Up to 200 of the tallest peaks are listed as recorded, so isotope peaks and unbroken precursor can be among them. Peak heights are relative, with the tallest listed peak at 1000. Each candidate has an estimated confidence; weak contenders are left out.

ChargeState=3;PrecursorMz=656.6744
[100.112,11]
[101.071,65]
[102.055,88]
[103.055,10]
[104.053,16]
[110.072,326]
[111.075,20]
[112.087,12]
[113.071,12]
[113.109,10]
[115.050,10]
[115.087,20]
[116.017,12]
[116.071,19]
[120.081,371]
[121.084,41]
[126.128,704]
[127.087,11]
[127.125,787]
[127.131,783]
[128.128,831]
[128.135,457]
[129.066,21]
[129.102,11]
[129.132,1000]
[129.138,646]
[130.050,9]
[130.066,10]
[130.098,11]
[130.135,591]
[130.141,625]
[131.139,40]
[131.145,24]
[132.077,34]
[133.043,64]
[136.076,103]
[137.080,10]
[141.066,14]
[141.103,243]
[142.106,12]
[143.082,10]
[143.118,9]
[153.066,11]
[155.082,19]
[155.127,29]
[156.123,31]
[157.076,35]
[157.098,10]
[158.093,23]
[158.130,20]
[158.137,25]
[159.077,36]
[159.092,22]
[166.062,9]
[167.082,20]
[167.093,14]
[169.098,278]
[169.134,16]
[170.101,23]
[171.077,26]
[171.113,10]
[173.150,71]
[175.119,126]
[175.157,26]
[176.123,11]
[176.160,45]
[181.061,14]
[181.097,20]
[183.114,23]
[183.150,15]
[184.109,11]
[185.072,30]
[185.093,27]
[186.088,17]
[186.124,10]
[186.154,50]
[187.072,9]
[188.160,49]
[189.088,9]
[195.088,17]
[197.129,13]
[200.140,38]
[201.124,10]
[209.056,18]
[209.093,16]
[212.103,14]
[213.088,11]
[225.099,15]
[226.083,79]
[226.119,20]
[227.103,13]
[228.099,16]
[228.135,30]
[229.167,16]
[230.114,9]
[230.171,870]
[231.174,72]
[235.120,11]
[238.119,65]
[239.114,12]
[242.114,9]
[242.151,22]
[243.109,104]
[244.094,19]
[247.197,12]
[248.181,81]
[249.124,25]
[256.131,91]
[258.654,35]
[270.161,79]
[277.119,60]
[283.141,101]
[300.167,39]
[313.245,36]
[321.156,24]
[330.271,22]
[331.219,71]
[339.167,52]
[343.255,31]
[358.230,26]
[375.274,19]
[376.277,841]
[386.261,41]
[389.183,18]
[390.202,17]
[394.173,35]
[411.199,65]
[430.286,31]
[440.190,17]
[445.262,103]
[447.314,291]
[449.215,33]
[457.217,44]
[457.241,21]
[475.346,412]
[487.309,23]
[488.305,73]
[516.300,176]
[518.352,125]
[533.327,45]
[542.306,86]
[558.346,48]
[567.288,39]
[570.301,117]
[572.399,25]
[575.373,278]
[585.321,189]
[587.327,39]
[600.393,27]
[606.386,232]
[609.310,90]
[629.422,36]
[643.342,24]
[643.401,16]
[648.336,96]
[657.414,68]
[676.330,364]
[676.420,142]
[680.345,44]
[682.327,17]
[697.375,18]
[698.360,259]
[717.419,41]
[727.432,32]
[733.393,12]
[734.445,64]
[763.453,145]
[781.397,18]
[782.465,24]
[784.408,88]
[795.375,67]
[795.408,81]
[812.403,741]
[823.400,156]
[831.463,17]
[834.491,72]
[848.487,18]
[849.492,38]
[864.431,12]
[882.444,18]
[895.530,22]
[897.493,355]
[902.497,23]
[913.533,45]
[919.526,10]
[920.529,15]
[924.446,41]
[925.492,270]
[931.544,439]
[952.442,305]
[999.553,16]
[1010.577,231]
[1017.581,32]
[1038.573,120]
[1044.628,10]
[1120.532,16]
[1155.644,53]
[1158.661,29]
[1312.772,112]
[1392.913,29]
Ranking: {"(tmt)-TNAC(cam)FEPANQMVK(tmt)": "99%"}
Modifications: a TMT 6/10/11-plex tag on the N-terminus, carbamidomethylation on C4 and a TMT 6/10/11-plex tag on K13 | Formula: C79[13C]8H140N20[15N]2O25S2 | Monoisotopic mass: 1967.0010 Da | Precursor error: +0.2 ppm | Matched intensity: 57% | Backbone bonds with an ion: 12 of 12 | Measured neutral mass: 1967.001 Da | Cleavage: one end was not made by the enzyme | Stretches of unproven order: none
Fragment ions: y1 (376.28) | y2 (475.35) | y3 (606.39) | y4 (734.45) | y5 (848.49) | y6 (919.53) | b1 (331.22) | b2 (445.26) | b3 (516.30) | b4 (676.33) | b5 (823.40) | b6 (952.44) | b8 (1120.53) | y4-NH3 (717.42) | y5-NH3 (831.46) | y6-NH3 (902.50) | y7-NH3 (999.55) | a3 (488.31) | a4 (648.34) | a5 (795.41) | a6 (924.45) | internal PAN (283.14) | internal PANQ (411.20) | Imm-Q (101.07) | Imm-E (102.06) | Imm-M (104.05) | Imm-F (120.08) | Imm-C(cam) (133.04) | whole tag (230.17) | tag reporter (126.13) | tag reporter (127.13) | tag reporter (127.13) | tag reporter (128.13) | tag reporter (128.14) | tag reporter (129.13) | tag reporter (129.14) | tag reporter (130.14) | tag reporter (130.14) | tag reporter (131.14) | tag reporter (131.15) | Imm-F isotope (121.08) | whole tag isotope (231.17)

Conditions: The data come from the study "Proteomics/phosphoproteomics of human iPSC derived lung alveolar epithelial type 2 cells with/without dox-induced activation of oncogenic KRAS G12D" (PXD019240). Species of origin: Homo sapiens. Conditions of this sample: strain: iPSC line with NKX2-1 GFP and SFTPC tdTomato reporters; material: iPSC-derived alveolar epithelial type 2 cells; genotype: doxycycline-inducible KRAS G12D in AAVS1; extract: whole proteome; tmt mix: doxycycline vs vehicle. The sample was digested using trypsin. Instrument = Q Exactive HF-X. Fragment peaks have been charge-reduced to 1+ wherever their charge could be determined.